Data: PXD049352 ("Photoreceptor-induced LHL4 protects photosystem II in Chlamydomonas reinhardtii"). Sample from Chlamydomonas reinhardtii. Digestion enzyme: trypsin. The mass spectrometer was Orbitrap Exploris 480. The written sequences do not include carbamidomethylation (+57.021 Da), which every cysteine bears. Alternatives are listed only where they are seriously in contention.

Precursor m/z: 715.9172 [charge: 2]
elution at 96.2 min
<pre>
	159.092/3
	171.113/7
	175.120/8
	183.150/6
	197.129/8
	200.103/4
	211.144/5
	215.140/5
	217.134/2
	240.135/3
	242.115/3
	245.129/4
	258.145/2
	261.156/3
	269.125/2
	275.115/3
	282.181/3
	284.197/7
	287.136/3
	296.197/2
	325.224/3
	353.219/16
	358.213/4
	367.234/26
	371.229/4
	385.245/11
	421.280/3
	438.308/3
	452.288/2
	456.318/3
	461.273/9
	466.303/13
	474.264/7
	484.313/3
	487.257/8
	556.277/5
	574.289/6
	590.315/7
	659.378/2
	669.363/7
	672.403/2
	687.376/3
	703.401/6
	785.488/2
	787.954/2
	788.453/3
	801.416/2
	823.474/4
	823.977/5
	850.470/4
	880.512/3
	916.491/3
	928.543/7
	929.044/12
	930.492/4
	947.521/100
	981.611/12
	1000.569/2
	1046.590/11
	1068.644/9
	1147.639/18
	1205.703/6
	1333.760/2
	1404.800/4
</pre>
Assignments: 261.156 [y2 +NK], 461.273 [y4 +SI], 590.315 [y5 +E], 703.401 [y6 +I], 850.470 [y7 +F], 947.521 [y8 +P], 474.264 [y8(2+)], 1046.590 [y9 +V], 1147.639 [y10 +T], 171.113 [b2 +GL], 284.197 [b3 +I], 385.245 [b4 +T], 484.313 [b5 +V], 930.492 [y8-NH3], 367.234 [b4-H2O], 466.303 [b5-H2O], 456.318 [a5], 197.129 [internal VP], 215.140 [internal IT], 217.134 [internal PF-CO], 245.129 [internal PF], 358.213 [internal PFI], 487.257 [internal PFIE], 574.289 [internal PFIES], 687.376 [internal PFIESI]
Putative peptide: GLITVPFIESINK, near certain, 99%
Mods: none | Calculated monoisotopic mass: 1429.8181 Da | Precursor mass error: +1.2 ppm | Share of listed intensity explained: 62% | Backbone bonds with an ion: 9 of 12 | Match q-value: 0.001 | Protein: Cytochrome b6-f complex subunit 4 (petD, P23230) | Position in protein: 107-119 | Observed mass: 1429.820 Da | Termini: one end was not made by the enzyme | Order taken from the database: G1-L2, S10-I11, N12-K13